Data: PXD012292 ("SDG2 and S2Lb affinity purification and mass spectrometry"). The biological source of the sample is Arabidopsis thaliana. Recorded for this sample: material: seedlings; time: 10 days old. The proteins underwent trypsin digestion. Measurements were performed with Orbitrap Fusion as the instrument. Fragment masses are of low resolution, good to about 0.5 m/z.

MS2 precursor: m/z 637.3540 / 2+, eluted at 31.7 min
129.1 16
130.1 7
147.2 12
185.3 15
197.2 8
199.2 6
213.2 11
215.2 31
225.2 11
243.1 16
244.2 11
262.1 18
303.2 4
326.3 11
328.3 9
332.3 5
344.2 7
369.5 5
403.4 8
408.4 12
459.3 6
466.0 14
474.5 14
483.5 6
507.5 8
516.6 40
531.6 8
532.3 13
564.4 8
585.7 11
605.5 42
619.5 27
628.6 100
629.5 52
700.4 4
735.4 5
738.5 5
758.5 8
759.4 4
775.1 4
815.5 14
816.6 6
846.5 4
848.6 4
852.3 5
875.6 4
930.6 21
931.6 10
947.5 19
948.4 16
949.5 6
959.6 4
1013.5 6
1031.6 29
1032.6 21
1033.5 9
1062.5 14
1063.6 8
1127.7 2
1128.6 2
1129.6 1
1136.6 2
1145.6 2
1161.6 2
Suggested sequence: ELTN[+0.9840]GILEAGKK
How sure: 98%
Precursor mass error: +0.7 ppm; Bonds covered: 8 of 11; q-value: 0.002; Stretches of unproven order: E1-L2, G10-K11
Matched peaks:
129.1 16 y1-H2O
130.1 7 unassigned
147.2 12 y1
185.3 15 unassigned
197.2 8 unassigned
199.2 6 unassigned
213.2 11 unassigned
215.2 31 a2
225.2 11 b2-H2O
243.1 16 b2
244.2 11 unassigned
262.1 18 unassigned
303.2 4 unassigned
326.3 11 b3-H2O
328.3 9 unassigned
332.3 5 y3
344.2 7 b3
369.5 5 unassigned
403.4 8 y4
408.4 12 y8++
459.3 6 b4
466.0 14 y9++
474.5 14 unassigned
483.5 6 unassigned
507.5 8 unassigned
516.6 40 y10++
531.6 8 unassigned
532.3 13 y5
564.4 8 unassigned
585.7 11 unassigned
605.5 42 unassigned
619.5 27 unassigned
628.6 100 precursor-H2O++
629.5 52 unassigned
700.4 4 unassigned
735.4 5 unassigned
738.5 5 unassigned
758.5 8 y7
759.4 4 y7 isotope
775.1 4 unassigned
815.5 14 y8
816.6 6 y8 isotope
846.5 4 unassigned
848.6 4 unassigned
852.3 5 unassigned
875.6 4 unassigned
930.6 21 y9
931.6 10 y9 isotope
947.5 19 unassigned
948.4 16 unassigned
949.5 6 unassigned
959.6 4 unassigned
1013.5 6 y10-H2O
1031.6 29 y10
1032.6 21 y10 isotope
1033.5 9 unassigned
1062.5 14 unassigned
1063.6 8 unassigned
1127.7 2 unassigned
1128.6 2 unassigned
1129.6 1 unassigned
1136.6 2 unassigned
1145.6 2 unassigned
1161.6 2 unassigned